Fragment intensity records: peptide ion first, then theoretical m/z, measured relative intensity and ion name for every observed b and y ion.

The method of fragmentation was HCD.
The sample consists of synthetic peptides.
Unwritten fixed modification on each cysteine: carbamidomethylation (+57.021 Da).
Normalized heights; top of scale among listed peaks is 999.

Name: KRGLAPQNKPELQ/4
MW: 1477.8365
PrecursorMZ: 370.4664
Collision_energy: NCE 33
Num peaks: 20
147.076 642 y1
228.158 22 b4^2
260.160 62 y2
263.677 222 b5^2
285.203 49 b2
312.203 391 b6^2
342.225 27 b3
364.221 60 b10^3
376.232 201 b7^2
407.235 123 b11^3
433.254 309 b8^2
455.309 111 b4
486.256 35 y4
497.301 108 b9^2
526.346 999 b5
545.828 62 b10^2
610.349 270 b11^2
751.457 124 b7
865.500 142 b8
993.595 34 b9

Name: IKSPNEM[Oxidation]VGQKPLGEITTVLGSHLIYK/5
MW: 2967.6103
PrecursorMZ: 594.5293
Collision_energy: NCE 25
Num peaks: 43
147.113 121 y1
242.186 495 b2
310.176 130 y2
329.218 99 b3
335.182 90 b6^2
377.557 30 y10^3
408.700 386 b7^2
409.232 72 y7^2
411.240 88 y11^3
423.260 37 y3
448.934 50 y12^3
458.234 127 b8^2
465.774 502 y8^2
486.745 37 b9^2
515.308 345 y9^2
540.314 80 b5
542.284 90 b15^3
550.774 24 b10^2
565.832 525 y10^2
581.001 123 y16^3
613.661 81 b17^3
616.356 919 y11^2
623.700 87 y17^3
666.386 40 y18^3
669.357 157 b6
672.898 161 y12^2
673.403 187 y5
685.393 999 y19^3
718.416 741 y20^3
748.401 70 b14^2
760.435 93 y6
765.930 72 y14^2
767.428 146 y21^3
810.442 60 y22^3
812.922 717 b15^2
816.392 108 b7
817.457 415 y7
848.456 62 y23^3
869.464 182 b16^2
870.998 261 y16^2
930.541 261 y8
1029.609 72 y9
1130.657 37 y10

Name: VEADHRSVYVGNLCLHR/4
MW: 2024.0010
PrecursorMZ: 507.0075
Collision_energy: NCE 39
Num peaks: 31
156.593 47 y2^2
175.119 773 y1
213.135 37 y3^2
229.118 454 b2
293.150 95 y4^2
300.155 63 b3
312.178 484 y2
349.692 98 y5^2
398.191 242 b7^2
425.262 653 y3
435.224 71 y7^2
447.725 242 b8^2
484.758 27 y8^2
529.257 353 b9^2
578.791 60 b10^2
585.293 999 y4
607.302 149 b11^2
664.323 162 b12^2
698.377 345 y5
708.342 148 b6
737.391 38 y12^2
795.374 177 b7
805.920 109 y13^2
812.420 195 y6
857.422 25 b15^2
869.441 708 y7
894.443 87 b8
968.509 154 y8
1057.506 86 b9
1131.573 58 y9
1213.596 34 b11

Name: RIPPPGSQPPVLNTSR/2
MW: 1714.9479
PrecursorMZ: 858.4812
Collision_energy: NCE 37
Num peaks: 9
175.119 481 y1
270.192 820 b2
675.362 999 y13^2
723.889 551 y14^2
833.463 366 b8
883.500 772 y8
1252.664 376 y12
1349.717 382 y13
1446.770 890 y14

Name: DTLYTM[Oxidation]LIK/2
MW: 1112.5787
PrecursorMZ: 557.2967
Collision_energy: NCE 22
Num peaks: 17
147.113 188 y1
217.082 432 b2
260.197 59 y2
330.166 225 b3
373.281 27 y3
392.717 30 y6^2
449.259 340 y7^2
493.229 72 b4
499.783 35 y8^2
520.316 67 y4
594.277 15 b5
621.364 496 y5
741.312 9 b6
784.427 999 y6
854.396 43 b7
897.511 484 y7
967.480 51 b8

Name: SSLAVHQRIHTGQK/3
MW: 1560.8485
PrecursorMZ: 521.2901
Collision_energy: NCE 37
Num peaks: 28
147.113 206 y1
175.071 330 b2
275.171 55 y2
288.155 223 b3
332.193 222 y3
342.195 10 y6^2
359.193 142 b4
420.246 31 y7^2
433.241 350 y4
440.243 44 b8^2
458.261 10 b5
484.275 139 y8^2
552.805 837 y9^2
565.315 125 b10^2
570.299 157 y5
602.339 505 y10^2
615.839 11 b11^2
637.857 999 y11^2
644.349 42 b12^2
683.383 55 y6
694.399 469 y12^2
708.379 21 b13^2
737.916 144 y13^2
839.485 157 y7
967.543 209 y8
992.564 9 b9
1104.602 119 y9
1203.671 11 y10

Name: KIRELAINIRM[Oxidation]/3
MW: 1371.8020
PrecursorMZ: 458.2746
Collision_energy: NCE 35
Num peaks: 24
166.053 288 y1
242.186 26 b2
264.169 39 b4^2
275.144 19 y4^2
320.711 107 b5^2
322.154 134 y2
331.686 18 y5^2
356.229 299 b6^2
367.205 44 y6^2
398.287 34 b3
412.771 87 b7^2
435.238 277 y3
469.793 24 b8^2
526.335 36 b9^2
527.330 70 b4
549.281 999 y4
566.319 106 y9^2
622.861 331 y10^2
640.414 123 b5
662.365 256 y5
711.451 619 b6
733.403 95 y6
824.535 50 b7
938.578 30 b8

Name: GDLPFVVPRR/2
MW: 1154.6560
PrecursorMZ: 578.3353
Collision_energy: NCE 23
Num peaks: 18
173.056 1 b2
175.119 24 y1
286.140 8 b3
313.708 3 y5^2
331.220 1 y2
383.193 5 b4
387.243 2 y6^2
428.273 24 y3
435.769 139 y7^2
492.311 999 y8^2
527.341 16 y4
530.261 4 b5
626.410 8 y5
629.329 7 b6
728.398 6 b7
773.478 5 y6
870.531 11 y7
981.552 9 b9

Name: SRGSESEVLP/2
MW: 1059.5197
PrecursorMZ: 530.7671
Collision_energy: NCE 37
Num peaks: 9
116.071 821 y1
229.155 134 y2
244.140 16 b2
388.194 12 b4
517.237 57 b5
604.269 53 b6
733.311 999 b7
832.380 537 b8
945.464 188 b9

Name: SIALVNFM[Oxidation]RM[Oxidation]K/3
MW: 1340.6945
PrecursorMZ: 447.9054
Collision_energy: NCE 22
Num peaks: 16
147.113 2 y1
201.123 112 b2
272.160 18 b3
294.148 2 y2
372.680 1 y5^2
385.245 2 b4
429.702 13 y6^2
450.249 2 y3
479.236 52 y7^2
535.778 93 y8^2
571.296 999 y9^2
597.285 3 y4
627.839 12 y10^2
744.353 3 y5
858.396 8 y6
957.464 2 y7

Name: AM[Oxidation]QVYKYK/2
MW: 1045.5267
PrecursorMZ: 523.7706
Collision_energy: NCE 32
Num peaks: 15
147.113 383 y1
219.080 471 b2
310.176 455 y2
347.138 366 b3
414.734 98 y6^2
438.271 257 y3
446.207 215 b4
488.252 492 y7^2
601.334 711 y4
609.270 55 b5
700.403 540 y5
737.365 22 b6
828.461 999 y6
900.428 83 b7
975.497 29 y7

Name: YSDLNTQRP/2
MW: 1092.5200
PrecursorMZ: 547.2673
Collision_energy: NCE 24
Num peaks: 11
116.071 83 y1
251.103 517 b2
272.172 267 y2
366.130 443 b3
479.214 164 b4
489.736 244 b8^2
501.278 423 y4
615.321 825 y5
728.405 260 y6
843.432 999 y7
930.464 573 y8

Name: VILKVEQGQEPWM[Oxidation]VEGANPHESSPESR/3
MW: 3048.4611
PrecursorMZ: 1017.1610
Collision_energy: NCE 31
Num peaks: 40
175.119 122 y1
213.160 633 b2
262.151 381 y2
326.244 191 b3
454.339 177 b4
464.710 257 y8^2
488.246 381 y4
513.236 489 y9^2
553.407 443 b5
562.819 35 b10^2
570.257 61 y10^2
575.278 183 y5
605.776 49 y11^2
634.287 228 y12^2
662.310 516 y6
682.450 195 b6
698.808 110 y13^2
748.342 94 y14^2
777.903 58 b13^2
791.353 506 y7
810.508 164 b7
821.860 52 y15^2
867.530 50 b8
928.412 177 y8
963.426 416 y17^2
995.588 77 b9
1025.465 999 y9
1027.947 73 y18^2
1120.487 187 y20^2
1124.631 331 b10
1139.508 273 y10
1184.517 38 y21^2
1210.545 83 y11
1249.038 115 y22^2
1267.566 473 y12
1298.572 75 y23^2
1362.620 56 y24^2
1396.609 275 y13
1407.763 54 b12
1495.677 182 y14

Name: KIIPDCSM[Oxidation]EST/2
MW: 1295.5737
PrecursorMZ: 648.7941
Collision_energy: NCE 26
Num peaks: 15
120.066 132 y1
207.098 132 y2
242.186 50 b2
336.140 29 y3
355.270 999 b3
452.323 15 b4
545.749 49 b9^2
589.265 84 b10^2
727.381 42 b6
814.413 51 b7
942.318 789 y8
961.448 95 b8
1055.402 44 y9
1090.491 201 b9
1177.523 43 b10